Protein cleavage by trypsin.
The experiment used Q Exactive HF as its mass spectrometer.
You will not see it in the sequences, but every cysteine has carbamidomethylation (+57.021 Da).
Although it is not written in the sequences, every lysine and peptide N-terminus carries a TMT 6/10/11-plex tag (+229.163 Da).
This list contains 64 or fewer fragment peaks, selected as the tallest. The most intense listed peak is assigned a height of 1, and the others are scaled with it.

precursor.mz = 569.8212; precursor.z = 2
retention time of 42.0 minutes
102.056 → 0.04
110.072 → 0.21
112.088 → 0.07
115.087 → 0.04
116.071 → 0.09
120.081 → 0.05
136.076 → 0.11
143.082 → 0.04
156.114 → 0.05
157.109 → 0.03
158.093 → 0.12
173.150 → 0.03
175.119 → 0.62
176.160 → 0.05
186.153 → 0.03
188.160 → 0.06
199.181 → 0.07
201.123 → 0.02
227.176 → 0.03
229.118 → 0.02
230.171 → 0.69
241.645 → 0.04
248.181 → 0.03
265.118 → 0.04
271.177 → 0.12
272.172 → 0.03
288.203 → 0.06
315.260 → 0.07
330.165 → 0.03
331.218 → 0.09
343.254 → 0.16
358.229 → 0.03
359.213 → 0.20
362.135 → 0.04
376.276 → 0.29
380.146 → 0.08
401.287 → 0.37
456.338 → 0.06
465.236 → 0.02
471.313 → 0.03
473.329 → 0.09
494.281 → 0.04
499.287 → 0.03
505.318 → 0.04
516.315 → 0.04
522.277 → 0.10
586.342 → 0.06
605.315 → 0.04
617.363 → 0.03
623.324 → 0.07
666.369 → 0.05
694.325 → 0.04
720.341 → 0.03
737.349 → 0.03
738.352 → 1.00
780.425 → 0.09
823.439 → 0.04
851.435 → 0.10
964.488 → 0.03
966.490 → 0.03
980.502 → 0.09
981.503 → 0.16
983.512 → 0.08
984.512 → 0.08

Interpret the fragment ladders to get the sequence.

Precursor neutral mass is 1137.628 Da (m/z 569.8212, charge state 2+).

y series, read from the C-terminus, beginning at water plus a proton (19.018):
y1 175.119: +156.101 = R
y2 288.203: +113.084 = L/I
y3 401.287: +113.084 = L/I
y4 516.315: +115.028 = D
y5 617.363: +101.048 = T
y6 780.425: +163.062 = Y
Mass difference, last y ion to MH+: 358.21 = E with the terminal +229.16

b ions: N-terminus first, starting mass one proton (1.007):
b1 359.213: +358.206 = E with the terminal +229.16
b2 522.277: +163.064 = Y
b3 623.324: +101.047 = T
b4 738.352: +115.028 = D
b5 851.435: +113.083 = L/I
Mass difference, last b ion to MH+ minus H2O: 269.19 = a gap that fits L/I + R (order open)

The match is the peptide EYTDIIR. Its calculated mass is 1137.623 Da. The mass differences alone cannot distinguish L from I.

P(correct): 0.99
Marked peaks:
102.056 Imm-E
112.088 Imm-R-NH3
136.076 Imm-Y
157.109 y1-H2O
158.093 y1-NH3
175.119 y1
199.181 internal II-CO
201.123 internal DI-CO
227.176 internal II
229.118 internal DI
230.171 intact tag
265.118 internal YT
271.177 y2-NH3
288.203 y2
330.165 internal TDI
331.218 a1
359.213 b1
362.135 internal YTD-H2O
380.146 internal YTD
401.287 y3
494.281 a2
499.287 y4-NH3
516.315 y4
522.277 b2
605.315 b3-H2O
617.363 y5
623.324 b3
720.341 b4-H2O
738.352 b4
780.425 y6
823.439 a5
851.435 b5